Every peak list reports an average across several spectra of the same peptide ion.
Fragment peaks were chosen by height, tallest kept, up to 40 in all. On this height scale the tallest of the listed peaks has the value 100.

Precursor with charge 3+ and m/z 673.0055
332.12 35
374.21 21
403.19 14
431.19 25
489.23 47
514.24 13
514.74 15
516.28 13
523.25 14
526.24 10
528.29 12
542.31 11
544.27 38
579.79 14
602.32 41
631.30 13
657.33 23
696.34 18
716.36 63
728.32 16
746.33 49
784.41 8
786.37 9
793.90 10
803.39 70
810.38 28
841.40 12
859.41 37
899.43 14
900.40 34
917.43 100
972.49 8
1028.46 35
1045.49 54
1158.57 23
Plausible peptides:
#1 AMEVLSDILQNSNLDQAR 0.99
Mods: none
Matched intensity: 88%
Bonds covered: 13 of 17
Peak identities:
| m/z | ion |
|---|---|
| 374.21 | y3 |
| 489.23 | y4 |
| 602.32 | y5 |
| 716.36 | y6 |
| 803.39 | y7 |
| 917.43 | y8 |
| 1045.49 | y9 |
| 523.25 | y9(2+) |
| 1158.57 | y10 |
| 579.79 | y10(2+) |
| 793.90 | y14(2+) |
| 332.12 | b3 |
| 431.19 | b4 |
| 544.27 | b5 |
| 631.30 | b6 |
| 746.33 | b7 |
| 859.41 | b8 |
| 972.49 | b9 |
| 899.43 | y8-18 |
| 900.40 | y8-17 |
| 1028.46 | y9-17 |
| 514.24 | y9-18(2+) |
| 514.74 | y9-17(2+) |
| 728.32 | b7-18 |
| 841.40 | b8-18 |
| 403.19 | a4 |
| 516.28 | a5 |

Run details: Taxon: Zea mays. Fragmented by CID.